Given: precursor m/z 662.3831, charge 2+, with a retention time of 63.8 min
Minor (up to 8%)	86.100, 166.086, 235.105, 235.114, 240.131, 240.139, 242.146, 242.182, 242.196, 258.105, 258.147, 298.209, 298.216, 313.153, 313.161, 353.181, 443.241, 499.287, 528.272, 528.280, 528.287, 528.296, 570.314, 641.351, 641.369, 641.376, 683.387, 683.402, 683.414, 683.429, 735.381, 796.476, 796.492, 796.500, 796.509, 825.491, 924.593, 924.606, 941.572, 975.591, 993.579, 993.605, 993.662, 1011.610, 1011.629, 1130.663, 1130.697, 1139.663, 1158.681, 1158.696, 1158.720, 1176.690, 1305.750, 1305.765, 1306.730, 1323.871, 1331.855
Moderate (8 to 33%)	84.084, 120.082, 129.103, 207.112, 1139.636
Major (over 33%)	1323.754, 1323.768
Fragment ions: 120.082 (imm F); 166.086 (y1); 240.131 (b2-H2O); 258.147 (b2); 313.153 (y2); 499.287 (b4); 528.280 (y4); 570.314 (b5); 641.369 (y5); 683.414 (b6); 796.492 (b7); 825.491 (y7); 924.593 (b8); 993.605 (b9-H2O); 1011.629 (b9); 1130.697 (a10); 1158.681 (b10); 1323.768 (p)
ID: KEQLAILKSFF - 0.99
Precursor mass error: -6.2 ppm; Explained intensity: 38%; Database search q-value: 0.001; Protein match: Homeobox and leucine zipper protein Homez (HOMEZ, Q8IX15); Protein positions: 365-375; Protein's organism: Homo sapiens; Residues the ladder does not order: K1-E2, Q3-L4

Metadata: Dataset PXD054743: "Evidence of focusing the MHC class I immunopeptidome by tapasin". The material is from Homo sapiens. Sample details: strain: LCL 721.220; material: B-lymphoblast cell line; genotype: HLA-B*44:05 W147A mutant with tapasin; extract: MHC class I immunoaffinity purified peptides, acid eluted; fraction: 3. Protease: none. Instrument used: TripleTOF 5600.